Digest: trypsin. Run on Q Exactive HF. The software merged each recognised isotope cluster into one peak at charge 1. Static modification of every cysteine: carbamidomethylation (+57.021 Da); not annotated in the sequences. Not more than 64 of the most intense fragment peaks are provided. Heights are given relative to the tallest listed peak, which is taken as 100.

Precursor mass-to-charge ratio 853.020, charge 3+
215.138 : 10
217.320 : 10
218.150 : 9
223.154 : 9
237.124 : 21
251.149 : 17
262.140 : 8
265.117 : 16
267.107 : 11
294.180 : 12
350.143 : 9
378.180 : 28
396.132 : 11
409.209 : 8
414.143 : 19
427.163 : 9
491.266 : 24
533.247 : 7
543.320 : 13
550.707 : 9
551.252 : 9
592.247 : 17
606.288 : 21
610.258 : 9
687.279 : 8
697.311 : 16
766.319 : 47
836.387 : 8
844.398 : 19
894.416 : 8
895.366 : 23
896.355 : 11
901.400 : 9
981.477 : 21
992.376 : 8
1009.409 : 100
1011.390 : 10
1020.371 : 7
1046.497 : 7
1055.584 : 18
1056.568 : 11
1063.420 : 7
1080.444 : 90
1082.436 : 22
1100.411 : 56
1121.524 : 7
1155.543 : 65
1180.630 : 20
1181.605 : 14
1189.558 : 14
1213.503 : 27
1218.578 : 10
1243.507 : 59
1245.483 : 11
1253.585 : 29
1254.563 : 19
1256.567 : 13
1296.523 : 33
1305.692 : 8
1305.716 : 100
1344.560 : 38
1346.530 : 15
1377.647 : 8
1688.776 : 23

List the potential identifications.
EHM(ox)PVCGTDGITYANECDLCAK
Reliability: confident

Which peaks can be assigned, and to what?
{"int IT": 215.138, "y2+": 218.150, "int TY-CO": 237.124, "int TY": 265.117, "b2+": 267.107, "b3-CH4SO+": 350.143, "y3+": 378.180, "b3-H2O+": 396.132, "b3+": 414.143, "y4+": 491.266, "b10++": 550.707, "b5-H2O+": 592.247, "y5+": 606.288, "b5+": 610.258, "y6+": 766.319, "y7+": 895.366, "b16++": 896.355, "y8-NH3+": 992.376, "y8+": 1009.409, "y9-NH3+": 1063.420, "y9+": 1080.444, "b10+": 1100.411, "b11+": 1213.503, "y10+": 1243.507, "b12-H2O+": 1296.523, "y11+": 1344.560}

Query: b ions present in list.
b2, b3, b5, b10, b11 and b16.

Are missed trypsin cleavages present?
None.

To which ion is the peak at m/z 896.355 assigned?
The ion at m/z 896.355 is b16++, corresponding to the first 16 residues (EHMPVCGTDGITYANE), charge 2+.